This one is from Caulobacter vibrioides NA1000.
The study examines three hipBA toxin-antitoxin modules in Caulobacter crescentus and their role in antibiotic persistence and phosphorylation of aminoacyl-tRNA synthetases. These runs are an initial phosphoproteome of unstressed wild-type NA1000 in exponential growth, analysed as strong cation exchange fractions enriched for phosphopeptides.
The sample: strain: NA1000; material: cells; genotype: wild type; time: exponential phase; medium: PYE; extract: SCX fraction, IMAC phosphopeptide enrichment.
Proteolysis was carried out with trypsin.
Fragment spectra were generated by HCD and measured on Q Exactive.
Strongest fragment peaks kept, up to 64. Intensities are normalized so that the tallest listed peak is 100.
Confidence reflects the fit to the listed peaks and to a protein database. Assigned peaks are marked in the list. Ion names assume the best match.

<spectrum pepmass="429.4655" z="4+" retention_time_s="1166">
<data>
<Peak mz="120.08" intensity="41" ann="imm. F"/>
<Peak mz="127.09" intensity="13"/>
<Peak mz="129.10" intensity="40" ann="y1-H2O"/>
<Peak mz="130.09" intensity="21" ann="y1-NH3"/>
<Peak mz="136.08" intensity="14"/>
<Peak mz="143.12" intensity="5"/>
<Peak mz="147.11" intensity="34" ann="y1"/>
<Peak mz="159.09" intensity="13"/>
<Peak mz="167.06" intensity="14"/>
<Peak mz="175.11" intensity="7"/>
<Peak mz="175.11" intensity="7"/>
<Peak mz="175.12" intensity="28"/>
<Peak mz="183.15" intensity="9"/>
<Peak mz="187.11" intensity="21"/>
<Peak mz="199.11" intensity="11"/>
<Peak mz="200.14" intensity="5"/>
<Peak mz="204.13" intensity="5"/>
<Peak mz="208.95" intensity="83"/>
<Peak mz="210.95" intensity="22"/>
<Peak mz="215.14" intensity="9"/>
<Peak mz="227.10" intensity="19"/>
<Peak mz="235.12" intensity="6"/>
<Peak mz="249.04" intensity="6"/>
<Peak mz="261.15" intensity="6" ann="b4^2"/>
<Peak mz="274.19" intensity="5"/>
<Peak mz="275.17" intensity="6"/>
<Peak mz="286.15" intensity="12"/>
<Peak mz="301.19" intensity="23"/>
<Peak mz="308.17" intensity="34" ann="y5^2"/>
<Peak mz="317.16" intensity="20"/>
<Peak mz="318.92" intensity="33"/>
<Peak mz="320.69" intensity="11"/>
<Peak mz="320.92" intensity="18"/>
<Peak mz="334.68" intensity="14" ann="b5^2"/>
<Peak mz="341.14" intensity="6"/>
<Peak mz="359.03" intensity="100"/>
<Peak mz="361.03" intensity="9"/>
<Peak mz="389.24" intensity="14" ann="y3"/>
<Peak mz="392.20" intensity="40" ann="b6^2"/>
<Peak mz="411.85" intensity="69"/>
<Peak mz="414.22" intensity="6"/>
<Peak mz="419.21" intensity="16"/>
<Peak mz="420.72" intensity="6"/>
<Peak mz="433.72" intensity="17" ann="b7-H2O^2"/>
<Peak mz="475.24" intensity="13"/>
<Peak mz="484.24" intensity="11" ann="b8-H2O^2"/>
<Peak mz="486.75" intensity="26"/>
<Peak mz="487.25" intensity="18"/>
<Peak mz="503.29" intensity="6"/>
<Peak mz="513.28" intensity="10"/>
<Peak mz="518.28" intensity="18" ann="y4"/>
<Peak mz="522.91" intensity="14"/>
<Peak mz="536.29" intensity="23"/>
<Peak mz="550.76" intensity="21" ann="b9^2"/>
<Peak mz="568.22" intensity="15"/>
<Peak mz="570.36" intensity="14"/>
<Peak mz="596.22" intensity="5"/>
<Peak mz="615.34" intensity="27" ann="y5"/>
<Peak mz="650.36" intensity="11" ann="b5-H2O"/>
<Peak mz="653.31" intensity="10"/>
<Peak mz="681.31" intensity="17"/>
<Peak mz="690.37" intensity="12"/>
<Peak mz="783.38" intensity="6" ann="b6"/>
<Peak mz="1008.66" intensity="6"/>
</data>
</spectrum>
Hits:
1. HRNLFDTTDPEIEK, secure
Formula: C74H115N21O26
Share of listed intensity explained: 30%
Source protein: Metal-dependent hydrolase (CCNA_01406, A0A0H3C6G1)
Protein positions: 148-161
Protein's organism: Caulobacter vibrioides
Measured neutral mass: 1713.833 Da
Order not shown by the fragments: H1-L4, T7-D9, I12-E13